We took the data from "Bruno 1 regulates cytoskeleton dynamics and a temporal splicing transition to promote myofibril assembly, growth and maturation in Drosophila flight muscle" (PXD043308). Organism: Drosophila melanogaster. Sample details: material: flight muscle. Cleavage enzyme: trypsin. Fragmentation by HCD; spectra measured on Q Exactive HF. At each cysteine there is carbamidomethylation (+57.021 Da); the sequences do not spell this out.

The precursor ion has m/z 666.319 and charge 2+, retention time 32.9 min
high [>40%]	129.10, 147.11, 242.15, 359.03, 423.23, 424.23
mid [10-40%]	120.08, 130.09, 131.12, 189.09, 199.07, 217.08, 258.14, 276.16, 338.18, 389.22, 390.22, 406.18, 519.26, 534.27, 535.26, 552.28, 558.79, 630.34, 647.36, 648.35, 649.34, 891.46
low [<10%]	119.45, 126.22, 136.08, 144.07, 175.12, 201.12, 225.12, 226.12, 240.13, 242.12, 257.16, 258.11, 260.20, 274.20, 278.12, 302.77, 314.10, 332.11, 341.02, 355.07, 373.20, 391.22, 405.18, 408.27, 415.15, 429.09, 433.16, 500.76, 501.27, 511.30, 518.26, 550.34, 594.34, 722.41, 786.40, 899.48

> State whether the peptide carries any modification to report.
Yes, list oxidation on M7.

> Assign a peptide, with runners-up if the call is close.
DTDTLQM[+15.9949]HNIK
Assignment confidence: confident
Also possible: -

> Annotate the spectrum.
147.11 → y1
129.10 → y1-H2O
130.09 → y1-NH3
189.09 → a2
217.08 → b2
199.07 → b2-H2O
433.16 → b4
260.20 → y2
786.40 → y6
415.15 → b4-H2O
511.30 → y4
501.27 → y8²⁺ isotope
332.11 → b3
899.48 → y7
500.76 → y8²⁺
594.34 → y5-CH4SO
314.10 → b3-H2O

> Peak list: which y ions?
y1, y2, y4, y6, y7 and y8.

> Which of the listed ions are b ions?
b2, b3 and b4.